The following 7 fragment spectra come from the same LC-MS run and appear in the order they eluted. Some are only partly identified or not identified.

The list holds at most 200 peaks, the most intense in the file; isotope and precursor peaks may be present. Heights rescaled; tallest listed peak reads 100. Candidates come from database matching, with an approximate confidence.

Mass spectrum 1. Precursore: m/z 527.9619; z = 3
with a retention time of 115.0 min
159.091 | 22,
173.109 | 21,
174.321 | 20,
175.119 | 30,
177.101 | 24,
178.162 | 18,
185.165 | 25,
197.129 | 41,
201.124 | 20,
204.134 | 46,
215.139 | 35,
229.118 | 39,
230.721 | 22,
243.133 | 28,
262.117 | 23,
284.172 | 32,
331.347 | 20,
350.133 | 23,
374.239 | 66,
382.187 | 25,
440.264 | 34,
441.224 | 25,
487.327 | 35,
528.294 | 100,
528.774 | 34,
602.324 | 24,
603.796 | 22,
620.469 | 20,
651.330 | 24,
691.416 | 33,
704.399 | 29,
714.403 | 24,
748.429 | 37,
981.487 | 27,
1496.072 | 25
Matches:
  KLLYGEEGGFLGLGK selected as M+1 [highly likely]
Molecular formula: C74H117N17O21 | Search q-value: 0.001 | Protein: Uncharacterized protein (aq_397, O66716) | Position in protein: 98-112 | Observed mass: 1580.864 Da (M+1 peak)
Peaks accounted for: [(204.134, "y2"), (374.239, "y4"), (487.327, "y5"), (691.416, "y7"), (748.429, "y8"), (704.399, "b6"), (262.117, "GGF internal"), (350.133, "YGE internal")]

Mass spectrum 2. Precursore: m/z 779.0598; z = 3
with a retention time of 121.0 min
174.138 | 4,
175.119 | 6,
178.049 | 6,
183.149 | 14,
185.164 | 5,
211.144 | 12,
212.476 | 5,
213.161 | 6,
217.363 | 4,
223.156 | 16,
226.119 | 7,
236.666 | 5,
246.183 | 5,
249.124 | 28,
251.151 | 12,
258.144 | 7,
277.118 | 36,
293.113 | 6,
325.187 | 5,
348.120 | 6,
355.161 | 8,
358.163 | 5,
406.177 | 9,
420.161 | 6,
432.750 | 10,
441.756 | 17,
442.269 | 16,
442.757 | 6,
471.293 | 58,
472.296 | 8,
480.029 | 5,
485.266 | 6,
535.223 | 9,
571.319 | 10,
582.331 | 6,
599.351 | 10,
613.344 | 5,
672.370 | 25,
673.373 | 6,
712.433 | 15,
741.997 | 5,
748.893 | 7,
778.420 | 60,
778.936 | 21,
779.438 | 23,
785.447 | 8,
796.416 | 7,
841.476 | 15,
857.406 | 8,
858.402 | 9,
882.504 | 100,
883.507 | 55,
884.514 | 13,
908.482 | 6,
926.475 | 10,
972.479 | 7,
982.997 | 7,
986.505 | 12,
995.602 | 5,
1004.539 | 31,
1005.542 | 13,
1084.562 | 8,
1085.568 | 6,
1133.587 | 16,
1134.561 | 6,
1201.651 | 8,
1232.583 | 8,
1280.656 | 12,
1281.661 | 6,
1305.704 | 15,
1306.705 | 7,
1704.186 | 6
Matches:
  EC[+57.0215]GVKGEIYDSTLPLTEAPVR selected as M+1 [highly likely]
Molecular formula: C101H164N26O35S | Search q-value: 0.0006 | Protein: Succinate--CoA ligase subunit beta (ENJ61_08030, A0A7C5Q0F7) | Position in protein: 251-271 | Observed mass: 2334.158 Da (M+1 peak)
Peaks accounted for: [(175.119, "y1"), (442.269, "y4"), (571.319, "y5"), (672.370, "y6"), (785.447, "y7"), (882.504, "y8"), (441.756, "y8^2"), (995.602, "y9"), (432.750, "y8-H2O^2"), (673.373, "y6 M+1"), (883.507, "y8 M+1"), (884.514, "y8 M+2")]

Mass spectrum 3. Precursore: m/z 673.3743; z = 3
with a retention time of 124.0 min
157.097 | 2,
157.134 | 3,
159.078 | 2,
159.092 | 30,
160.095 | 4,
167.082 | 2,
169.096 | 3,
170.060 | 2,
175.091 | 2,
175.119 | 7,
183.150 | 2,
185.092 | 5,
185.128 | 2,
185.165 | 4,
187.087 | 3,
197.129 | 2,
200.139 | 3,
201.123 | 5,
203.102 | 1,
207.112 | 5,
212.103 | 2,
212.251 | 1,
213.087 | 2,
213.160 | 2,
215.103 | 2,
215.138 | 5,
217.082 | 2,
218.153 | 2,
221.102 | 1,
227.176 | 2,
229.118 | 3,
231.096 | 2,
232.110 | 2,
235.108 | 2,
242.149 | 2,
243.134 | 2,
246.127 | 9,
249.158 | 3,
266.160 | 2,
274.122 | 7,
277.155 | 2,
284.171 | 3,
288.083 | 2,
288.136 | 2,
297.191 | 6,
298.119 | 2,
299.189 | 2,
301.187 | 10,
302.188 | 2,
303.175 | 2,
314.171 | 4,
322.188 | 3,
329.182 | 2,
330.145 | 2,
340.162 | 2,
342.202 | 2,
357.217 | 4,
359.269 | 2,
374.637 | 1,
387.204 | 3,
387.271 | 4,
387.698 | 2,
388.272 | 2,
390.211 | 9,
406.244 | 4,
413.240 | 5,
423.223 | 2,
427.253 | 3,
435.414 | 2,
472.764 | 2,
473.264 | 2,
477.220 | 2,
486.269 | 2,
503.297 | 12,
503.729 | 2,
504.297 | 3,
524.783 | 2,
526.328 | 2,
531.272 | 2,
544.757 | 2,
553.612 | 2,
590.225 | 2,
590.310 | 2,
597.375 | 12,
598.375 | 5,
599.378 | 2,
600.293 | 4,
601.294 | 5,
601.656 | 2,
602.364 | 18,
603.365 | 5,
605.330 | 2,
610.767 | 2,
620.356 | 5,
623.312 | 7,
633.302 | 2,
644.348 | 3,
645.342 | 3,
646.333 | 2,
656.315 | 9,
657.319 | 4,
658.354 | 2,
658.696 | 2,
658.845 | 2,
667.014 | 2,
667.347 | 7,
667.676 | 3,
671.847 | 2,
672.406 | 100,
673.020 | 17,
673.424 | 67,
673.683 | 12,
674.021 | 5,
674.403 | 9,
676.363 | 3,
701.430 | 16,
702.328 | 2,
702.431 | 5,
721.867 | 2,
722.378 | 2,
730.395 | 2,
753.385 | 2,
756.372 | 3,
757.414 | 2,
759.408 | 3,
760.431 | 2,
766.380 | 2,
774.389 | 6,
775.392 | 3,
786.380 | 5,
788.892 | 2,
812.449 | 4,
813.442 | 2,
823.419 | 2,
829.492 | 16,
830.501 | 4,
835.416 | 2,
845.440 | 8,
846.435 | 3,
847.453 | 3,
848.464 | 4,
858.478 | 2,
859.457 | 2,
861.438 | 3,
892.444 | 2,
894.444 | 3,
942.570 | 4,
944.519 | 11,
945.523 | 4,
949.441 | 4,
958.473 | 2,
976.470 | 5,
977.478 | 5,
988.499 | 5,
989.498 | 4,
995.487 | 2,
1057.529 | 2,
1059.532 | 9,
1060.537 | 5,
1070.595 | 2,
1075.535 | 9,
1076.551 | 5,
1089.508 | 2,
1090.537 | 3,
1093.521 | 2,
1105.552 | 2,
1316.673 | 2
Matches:
  AKEYIAQGDVIQVVLSQR selected as M+1 [almost certain]
Molecular formula: C89H149N25O28 | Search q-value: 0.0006 | Protein: Anthranilate synthase component 1 (trpE, O66849) | Position in protein: 234-251 | Observed mass: 2017.101 Da (M+1 peak)
Peaks accounted for: [(175.119, "y1"), (303.175, "y2"), (390.211, "y3"), (503.297, "y4"), (602.364, "y5"), (701.430, "y6"), (829.492, "y7"), (942.570, "y8"), (200.139, "b2"), (329.182, "b3"), (605.330, "b5"), (676.363, "b6"), (861.438, "b8"), (976.470, "b9"), (1075.535, "b10"), (1316.673, "b12"), (658.845, "b12^2"), (486.269, "y4-NH3"), (812.449, "y7-NH3"), (406.244, "y7-H2O^2"), (658.354, "b6-H2O"), (958.473, "b9-H2O"), (1057.529, "b10-H2O"), (301.187, "a3"), (302.188, "a3 M+1"), (504.297, "y4 M+1"), (603.365, "y5 M+1"), (702.431, "y6 M+1"), (830.501, "y7 M+1"), (977.478, "b9 M+1")]

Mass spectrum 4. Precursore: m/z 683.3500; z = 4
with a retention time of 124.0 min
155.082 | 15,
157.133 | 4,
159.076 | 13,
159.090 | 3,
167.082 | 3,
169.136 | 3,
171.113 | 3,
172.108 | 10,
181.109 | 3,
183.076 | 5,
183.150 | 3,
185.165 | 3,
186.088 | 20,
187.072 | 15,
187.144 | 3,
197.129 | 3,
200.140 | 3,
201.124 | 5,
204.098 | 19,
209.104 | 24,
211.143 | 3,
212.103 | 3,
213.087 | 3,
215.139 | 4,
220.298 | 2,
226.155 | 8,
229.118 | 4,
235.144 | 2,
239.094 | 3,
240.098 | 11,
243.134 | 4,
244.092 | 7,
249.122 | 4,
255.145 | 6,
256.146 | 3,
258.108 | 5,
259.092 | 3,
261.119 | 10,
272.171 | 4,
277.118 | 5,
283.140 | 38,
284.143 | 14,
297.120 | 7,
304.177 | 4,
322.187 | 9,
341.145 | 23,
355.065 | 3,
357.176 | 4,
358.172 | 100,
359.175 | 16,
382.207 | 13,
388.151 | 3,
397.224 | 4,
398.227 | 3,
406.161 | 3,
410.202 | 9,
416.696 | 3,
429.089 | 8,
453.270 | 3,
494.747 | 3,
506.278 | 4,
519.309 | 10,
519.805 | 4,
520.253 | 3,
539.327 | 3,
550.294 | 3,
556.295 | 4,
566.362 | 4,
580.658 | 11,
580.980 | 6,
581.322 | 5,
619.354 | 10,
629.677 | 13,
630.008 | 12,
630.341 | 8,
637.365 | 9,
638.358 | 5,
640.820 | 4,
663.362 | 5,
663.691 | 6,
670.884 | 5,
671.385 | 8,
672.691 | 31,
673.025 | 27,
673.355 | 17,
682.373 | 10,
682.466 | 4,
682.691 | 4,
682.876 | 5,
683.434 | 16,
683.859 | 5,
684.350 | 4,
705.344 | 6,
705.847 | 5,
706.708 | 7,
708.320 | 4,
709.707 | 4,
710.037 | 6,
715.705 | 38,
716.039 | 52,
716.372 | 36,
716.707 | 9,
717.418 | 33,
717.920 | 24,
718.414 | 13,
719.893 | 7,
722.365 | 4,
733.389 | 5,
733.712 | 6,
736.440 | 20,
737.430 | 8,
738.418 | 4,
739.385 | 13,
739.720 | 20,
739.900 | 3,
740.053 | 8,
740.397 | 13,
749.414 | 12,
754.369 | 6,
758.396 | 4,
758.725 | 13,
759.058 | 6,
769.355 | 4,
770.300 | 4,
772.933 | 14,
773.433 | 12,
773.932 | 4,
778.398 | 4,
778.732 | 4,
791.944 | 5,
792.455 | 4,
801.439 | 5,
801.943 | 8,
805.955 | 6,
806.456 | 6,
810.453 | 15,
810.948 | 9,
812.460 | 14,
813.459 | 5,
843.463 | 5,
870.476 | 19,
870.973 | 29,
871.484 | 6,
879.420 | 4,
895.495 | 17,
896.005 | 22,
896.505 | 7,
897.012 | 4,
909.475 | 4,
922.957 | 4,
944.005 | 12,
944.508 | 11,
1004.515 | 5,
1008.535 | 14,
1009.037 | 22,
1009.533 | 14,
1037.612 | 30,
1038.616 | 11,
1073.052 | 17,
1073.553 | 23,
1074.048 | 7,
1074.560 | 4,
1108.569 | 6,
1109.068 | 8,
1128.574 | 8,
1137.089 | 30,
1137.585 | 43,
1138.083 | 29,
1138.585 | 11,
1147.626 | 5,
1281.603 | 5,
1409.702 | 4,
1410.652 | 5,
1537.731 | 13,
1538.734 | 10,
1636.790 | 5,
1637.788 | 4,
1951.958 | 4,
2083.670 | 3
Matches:
  HAITTIVPHERLEIEFEEAGVPGQG selected as M+1 [highly likely]
Molecular formula: C121H189N33O39 | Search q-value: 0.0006 | Protein: RNA-binding protein Hfq (hfq, O66512) | Position in protein: 56-80 | Observed mass: 2729.371 Da (M+1 peak)
Peaks accounted for: [(204.098, "y2"), (261.119, "y3"), (358.172, "y4"), (209.104, "b2"), (322.187, "b3"), (637.365, "b6"), (736.440, "b7"), (550.294, "b10^2"), (749.414, "b13^2"), (805.955, "b14^2"), (870.476, "b15^2"), (580.658, "b15^3"), (944.005, "b16^2"), (629.677, "b16^3"), (1008.535, "b17^2"), (672.691, "b17^3"), (1073.052, "b18^2"), (715.705, "b18^3"), (1108.569, "b19^2"), (739.385, "b19^3"), (1137.089, "b20^2"), (758.396, "b20^3"), (186.088, "y2-H2O"), (187.072, "y2-NH3"), (244.092, "y3-NH3"), (341.145, "y4-NH3"), (304.177, "b3-H2O"), (506.278, "b5-H2O"), (619.354, "b6-H2O"), (1128.574, "b20-NH3^2"), (181.109, "a2"), (155.082, "PG internal"), (169.136, "VP-CO internal"), (187.144, "IT-CO internal"), (197.129, "VP internal"), (215.139, "IT internal"), (240.098, "EAG-H2O internal"), (243.134, "LE internal"), (249.122, "EF-CO internal"), (258.108, "EAG internal"), (259.092, "EE internal"), (277.118, "EF internal"), (283.140, "PGQ internal"), (357.176, "EAGV internal"), (382.207, "VPGQ internal"), (388.151, "EFE-H2O internal"), (406.161, "EFE internal"), (284.143, "PGQ internal M+1"), (359.175, "y4 M+1"), (630.008, "b16^3 M+1"), (630.341, "b16^3 M+2"), (673.025, "b17^3 M+1"), (673.355, "b17^3 M+2"), (716.039, "b18^3 M+1"), (716.372, "b18^3 M+2"), (716.707, "b18^3 M+3"), (739.720, "b19^3 M+1"), (740.053, "b19^3 M+2"), (758.725, "b20^3 M+1"), (759.058, "b20^3 M+2"), (806.456, "b14^2 M+1"), (870.973, "b15^2 M+1"), (944.508, "b16^2 M+1"), (1009.037, "b17^2 M+1"), (1009.533, "b17^2 M+2"), (1073.553, "b18^2 M+1"), (1074.048, "b18^2 M+2"), (1109.068, "b19^2 M+1"), (1137.585, "b20^2 M+1"), (1138.083, "b20^2 M+2"), (1138.585, "b20^2 M+3")]

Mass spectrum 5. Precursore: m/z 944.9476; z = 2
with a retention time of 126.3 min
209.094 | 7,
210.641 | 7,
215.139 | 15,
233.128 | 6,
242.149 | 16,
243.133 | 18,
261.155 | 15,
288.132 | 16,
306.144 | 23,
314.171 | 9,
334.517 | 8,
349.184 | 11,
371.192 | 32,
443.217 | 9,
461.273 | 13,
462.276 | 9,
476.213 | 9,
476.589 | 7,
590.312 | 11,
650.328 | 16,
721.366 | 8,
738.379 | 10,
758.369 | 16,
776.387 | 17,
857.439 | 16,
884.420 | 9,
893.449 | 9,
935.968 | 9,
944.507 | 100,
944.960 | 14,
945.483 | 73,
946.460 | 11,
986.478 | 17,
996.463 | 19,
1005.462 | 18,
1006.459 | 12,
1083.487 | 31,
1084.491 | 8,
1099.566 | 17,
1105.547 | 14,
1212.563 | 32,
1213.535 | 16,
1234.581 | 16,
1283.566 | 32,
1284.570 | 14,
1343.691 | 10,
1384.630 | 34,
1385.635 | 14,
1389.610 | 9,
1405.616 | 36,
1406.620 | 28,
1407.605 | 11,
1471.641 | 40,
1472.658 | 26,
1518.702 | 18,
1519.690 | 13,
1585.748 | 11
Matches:
  AGIEID[+57.0215]EVNDWESLNK [about even]
  AGIEIDE[+57.0215]VNDWESLNK [less likely]
Observed mass: 1887.881 Da
Peaks accounted for (best match): [(261.155, "y2"), (461.273, "y4"), (590.312, "y5"), (776.387, "y6"), (1005.462, "y8"), (1405.616, "y11"), (1518.702, "y12"), (242.149, "b3"), (371.192, "b4"), (462.276, "y4 M+1"), (1006.459, "y8 M+1"), (1406.620, "y11 M+1")]

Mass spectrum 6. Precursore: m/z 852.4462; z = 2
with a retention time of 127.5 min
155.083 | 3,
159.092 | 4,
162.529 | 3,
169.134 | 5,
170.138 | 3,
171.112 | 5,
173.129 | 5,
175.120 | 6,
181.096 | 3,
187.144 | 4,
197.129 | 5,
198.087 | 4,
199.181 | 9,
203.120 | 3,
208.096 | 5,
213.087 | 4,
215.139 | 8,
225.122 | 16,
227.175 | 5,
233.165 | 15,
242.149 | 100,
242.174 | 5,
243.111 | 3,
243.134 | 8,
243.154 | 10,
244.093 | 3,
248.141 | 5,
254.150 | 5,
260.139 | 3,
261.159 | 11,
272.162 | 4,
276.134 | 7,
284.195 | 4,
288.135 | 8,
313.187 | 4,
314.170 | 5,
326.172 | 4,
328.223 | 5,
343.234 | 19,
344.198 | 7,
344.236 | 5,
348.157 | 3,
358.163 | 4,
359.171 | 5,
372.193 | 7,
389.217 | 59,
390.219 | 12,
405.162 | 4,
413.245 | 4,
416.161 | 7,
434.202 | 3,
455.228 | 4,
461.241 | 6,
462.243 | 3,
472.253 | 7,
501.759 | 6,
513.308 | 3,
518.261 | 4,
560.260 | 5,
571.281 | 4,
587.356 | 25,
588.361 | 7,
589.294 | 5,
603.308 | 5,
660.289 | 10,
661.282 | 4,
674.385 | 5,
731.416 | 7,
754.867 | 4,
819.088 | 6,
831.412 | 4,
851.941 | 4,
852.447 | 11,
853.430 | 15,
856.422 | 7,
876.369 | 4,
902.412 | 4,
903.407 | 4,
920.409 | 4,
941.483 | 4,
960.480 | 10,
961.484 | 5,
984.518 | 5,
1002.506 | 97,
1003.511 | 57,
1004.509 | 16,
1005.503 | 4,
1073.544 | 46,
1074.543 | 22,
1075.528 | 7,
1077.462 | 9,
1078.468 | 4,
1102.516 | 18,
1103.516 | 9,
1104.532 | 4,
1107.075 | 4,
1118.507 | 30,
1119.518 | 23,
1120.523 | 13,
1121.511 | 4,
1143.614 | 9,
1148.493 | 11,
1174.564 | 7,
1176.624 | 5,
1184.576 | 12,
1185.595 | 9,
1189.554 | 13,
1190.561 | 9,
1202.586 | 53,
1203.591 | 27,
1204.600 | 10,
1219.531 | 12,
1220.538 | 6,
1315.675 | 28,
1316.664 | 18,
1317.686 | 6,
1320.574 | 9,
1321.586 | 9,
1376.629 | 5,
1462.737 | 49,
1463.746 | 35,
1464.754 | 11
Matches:
  IQFIEAPC[+71.0371]GSPFPVK [more likely than not]
Observed mass: 1702.878 Da
Peaks accounted for: [(343.234, "y3"), (587.356, "y5"), (674.385, "y6"), (1002.506, "y9"), (501.759, "y9^2"), (1073.544, "y10"), (1202.586, "y11"), (1315.675, "y12"), (1462.737, "y13"), (242.149, "b2"), (389.217, "b3"), (1184.576, "y11-H2O"), (225.122, "b2-NH3"), (372.193, "b3-NH3"), (852.447, "prec^2"), (169.134, "PV-CO internal"), (197.129, "PV internal"), (215.139, "IE-CO internal"), (233.165, "FI-CO internal"), (243.134, "IE internal"), (248.141, "QF-CO internal"), (261.159, "FI internal"), (276.134, "QF internal"), (314.170, "IEA internal"), (344.198, "FPV internal"), (416.161, "PC[+71.0371]GS internal"), (461.241, "FIEA internal"), (518.261, "QFIE internal"), (344.236, "y3 M+1"), (390.219, "b3 M+1"), (462.243, "FIEA internal M+1"), (588.361, "y5 M+1"), (1003.511, "y9 M+1"), (1004.509, "y9 M+2"), (1074.543, "y10 M+1"), (1203.591, "y11 M+1"), (1204.600, "y11 M+2"), (1463.746, "y13 M+1"), (1464.754, "y13 M+2")]

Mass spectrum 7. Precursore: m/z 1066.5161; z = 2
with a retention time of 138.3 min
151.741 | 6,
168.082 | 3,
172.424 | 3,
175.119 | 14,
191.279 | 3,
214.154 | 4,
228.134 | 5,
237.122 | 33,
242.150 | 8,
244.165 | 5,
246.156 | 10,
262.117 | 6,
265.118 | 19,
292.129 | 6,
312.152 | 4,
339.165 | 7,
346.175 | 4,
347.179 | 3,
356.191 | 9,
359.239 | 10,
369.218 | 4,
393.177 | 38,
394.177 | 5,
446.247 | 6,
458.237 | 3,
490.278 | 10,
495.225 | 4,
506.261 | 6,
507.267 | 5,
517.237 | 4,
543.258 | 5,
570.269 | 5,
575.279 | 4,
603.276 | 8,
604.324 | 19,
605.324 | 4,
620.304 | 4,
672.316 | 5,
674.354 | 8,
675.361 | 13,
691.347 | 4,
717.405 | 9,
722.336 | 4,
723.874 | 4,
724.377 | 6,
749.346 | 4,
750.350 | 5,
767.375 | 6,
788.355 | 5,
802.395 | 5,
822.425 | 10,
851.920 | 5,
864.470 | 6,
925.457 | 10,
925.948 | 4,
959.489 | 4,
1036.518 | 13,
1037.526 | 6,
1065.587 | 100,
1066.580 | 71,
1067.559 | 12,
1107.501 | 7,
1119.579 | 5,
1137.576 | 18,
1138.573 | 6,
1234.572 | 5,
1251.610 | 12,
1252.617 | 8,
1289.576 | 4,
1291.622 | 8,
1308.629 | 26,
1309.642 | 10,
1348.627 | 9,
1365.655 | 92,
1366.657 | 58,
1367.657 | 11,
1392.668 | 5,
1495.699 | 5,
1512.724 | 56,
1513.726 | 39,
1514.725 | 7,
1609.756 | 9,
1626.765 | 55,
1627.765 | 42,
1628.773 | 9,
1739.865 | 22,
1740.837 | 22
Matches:
  TYQLNFGGNTD[+57.0215]FLNMLAR [highly likely]
Molecular formula: C94H142N26O29S | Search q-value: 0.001 | Protein: Inositol-3-phosphate synthase (ENJ61_05275, A0A7C5L9K3) | Position in protein: 222-239 | Observed mass: 2131.018 Da
Peaks accounted for: [(175.119, "y1"), (246.156, "y2"), (359.239, "y3"), (490.278, "y4"), (604.324, "y5"), (717.405, "y6"), (864.470, "y7"), (1036.518, "y8"), (1137.576, "y9"), (1251.610, "y10"), (1308.629, "y11"), (1365.655, "y12"), (1512.724, "y13"), (1626.765, "y14"), (1739.865, "y15"), (265.118, "b2"), (393.177, "b3"), (506.261, "b4"), (620.304, "b5"), (767.375, "b6"), (1234.572, "y10-NH3"), (1291.622, "y11-NH3"), (1348.627, "y12-NH3"), (1495.699, "y13-NH3"), (1609.756, "y14-NH3"), (925.457, "y16-H2O^2"), (925.948, "y16-NH3^2"), (603.276, "b5-NH3"), (750.350, "b6-NH3"), (237.122, "a2"), (214.154, "QL-CO internal"), (228.134, "LN internal"), (242.150, "QL internal"), (262.117, "NF internal"), (292.129, "YQ internal"), (356.191, "QLN internal"), (394.177, "b3 M+1"), (605.324, "y5 M+1"), (1037.526, "y8 M+1"), (1138.573, "y9 M+1"), (1252.617, "y10 M+1"), (1309.642, "y11 M+1"), (1366.657, "y12 M+1"), (1367.657, "y12 M+2"), (1513.726, "y13 M+1"), (1514.725, "y13 M+2"), (1627.765, "y14 M+1"), (1628.773, "y14 M+2")]

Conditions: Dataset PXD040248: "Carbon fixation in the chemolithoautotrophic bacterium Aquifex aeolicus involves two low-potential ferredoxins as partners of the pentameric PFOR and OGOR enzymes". The sample derives from Aquifex aeolicus. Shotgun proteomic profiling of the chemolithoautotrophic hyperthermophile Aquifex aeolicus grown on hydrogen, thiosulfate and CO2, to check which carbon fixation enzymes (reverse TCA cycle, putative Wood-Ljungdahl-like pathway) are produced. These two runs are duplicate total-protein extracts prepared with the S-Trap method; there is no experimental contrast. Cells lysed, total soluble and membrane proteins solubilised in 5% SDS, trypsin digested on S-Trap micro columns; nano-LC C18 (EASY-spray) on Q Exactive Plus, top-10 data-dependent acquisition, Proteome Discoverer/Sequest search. Sample conditions: strain: VF5; material: cells; medium: SME mineral medium with H2/CO2 and thiosulfate; time: late exponential phase; extract: soluble fraction. enzyme=trypsin. The fragmentation method was HCD.